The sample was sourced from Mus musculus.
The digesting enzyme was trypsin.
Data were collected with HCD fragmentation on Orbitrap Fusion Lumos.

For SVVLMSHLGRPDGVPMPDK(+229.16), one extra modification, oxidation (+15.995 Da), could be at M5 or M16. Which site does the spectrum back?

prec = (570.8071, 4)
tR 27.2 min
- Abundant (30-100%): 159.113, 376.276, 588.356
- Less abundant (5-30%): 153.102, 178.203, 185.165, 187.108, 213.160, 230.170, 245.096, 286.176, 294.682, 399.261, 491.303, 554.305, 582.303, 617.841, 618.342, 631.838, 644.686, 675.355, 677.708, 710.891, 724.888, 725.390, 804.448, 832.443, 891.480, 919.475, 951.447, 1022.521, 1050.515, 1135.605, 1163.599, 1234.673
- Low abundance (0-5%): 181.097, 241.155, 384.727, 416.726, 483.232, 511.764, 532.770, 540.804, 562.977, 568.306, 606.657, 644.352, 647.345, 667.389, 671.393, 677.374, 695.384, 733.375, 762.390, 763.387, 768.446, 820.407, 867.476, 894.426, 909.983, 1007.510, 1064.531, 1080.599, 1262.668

Site: M16. Peptide: SVVLMSHLGRPDGVPM(+15.99)PDK(+229.16). A fit to b_13++ at 675.355, b_14++ at 724.888 and y_5+ at 832.443 is obtained with M16 and not with M5.

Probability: 0.95
Peak annotations: {"159.113": "a_2+", "185.165": "internal VL-CO", "187.108": "b_2+", "213.160": "internal VL", "230.170": "intact tag", "245.096": "internal PM(+15.99)", "286.176": "b_3+", "294.682": "y_3++", "376.276": "y_1+", "384.727": "y_5-CH4SO++", "399.261": "b_4+", "416.726": "y_5++", "491.303": "y_2+", "540.804": "b_10++", "588.356": "y_3+", "671.393": "y_4-CH4SO+", "675.355": "b_13++", "724.888": "b_14++", "725.390": "b_14++ isotope", "768.446": "y_5-CH4SO+", "832.443": "y_5+", "867.476": "b_8+", "1080.599": "b_10+"}